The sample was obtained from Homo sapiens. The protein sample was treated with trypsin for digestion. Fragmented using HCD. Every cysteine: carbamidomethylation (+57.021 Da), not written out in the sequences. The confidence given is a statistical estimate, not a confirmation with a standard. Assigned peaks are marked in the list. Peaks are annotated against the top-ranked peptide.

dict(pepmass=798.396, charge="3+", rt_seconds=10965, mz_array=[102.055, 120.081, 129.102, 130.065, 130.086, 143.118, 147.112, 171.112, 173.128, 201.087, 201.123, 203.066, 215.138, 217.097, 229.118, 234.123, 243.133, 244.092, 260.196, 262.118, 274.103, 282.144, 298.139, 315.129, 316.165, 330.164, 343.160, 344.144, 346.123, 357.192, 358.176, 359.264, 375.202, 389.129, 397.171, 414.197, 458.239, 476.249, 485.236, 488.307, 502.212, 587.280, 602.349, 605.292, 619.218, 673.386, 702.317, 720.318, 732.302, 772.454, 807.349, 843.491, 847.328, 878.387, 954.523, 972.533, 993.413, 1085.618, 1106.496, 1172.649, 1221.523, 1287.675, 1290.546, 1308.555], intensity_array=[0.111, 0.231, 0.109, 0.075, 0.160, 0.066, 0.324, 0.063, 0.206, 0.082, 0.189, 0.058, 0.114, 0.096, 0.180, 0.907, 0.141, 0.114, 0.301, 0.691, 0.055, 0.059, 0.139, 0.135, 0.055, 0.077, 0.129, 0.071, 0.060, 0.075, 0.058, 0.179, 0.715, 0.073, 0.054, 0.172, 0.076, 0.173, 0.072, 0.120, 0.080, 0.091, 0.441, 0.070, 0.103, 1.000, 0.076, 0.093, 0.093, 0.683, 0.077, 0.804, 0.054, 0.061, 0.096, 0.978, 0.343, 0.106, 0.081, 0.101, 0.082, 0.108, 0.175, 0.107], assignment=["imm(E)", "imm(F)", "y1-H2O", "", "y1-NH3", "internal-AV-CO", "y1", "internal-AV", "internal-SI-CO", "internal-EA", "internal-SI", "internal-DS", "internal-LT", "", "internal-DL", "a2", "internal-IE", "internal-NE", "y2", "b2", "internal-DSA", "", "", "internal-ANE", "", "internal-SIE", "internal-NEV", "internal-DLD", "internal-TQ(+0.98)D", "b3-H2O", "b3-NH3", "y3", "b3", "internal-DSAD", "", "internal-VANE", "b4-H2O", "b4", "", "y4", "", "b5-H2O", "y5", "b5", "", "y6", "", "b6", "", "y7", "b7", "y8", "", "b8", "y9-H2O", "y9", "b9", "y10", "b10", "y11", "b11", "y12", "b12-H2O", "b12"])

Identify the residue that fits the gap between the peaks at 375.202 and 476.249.
A difference of 101.047 is observed; it matches threonine (T), residue mass 101.048.

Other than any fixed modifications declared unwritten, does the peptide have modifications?
Yes. On the peptide: deamidation on Q5.

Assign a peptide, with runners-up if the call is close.
NFLTQ(+0.98)DSADLDSIEAVANEVLK
Est. probability: 99%

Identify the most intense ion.
m/z 673.386 represents y6, namely the last 6 residues (ANEVLK), charge 1+.

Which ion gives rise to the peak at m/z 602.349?
The peak at m/z 602.349 is assigned to y5, which represents the last 5 residues (NEVLK), charge 1+.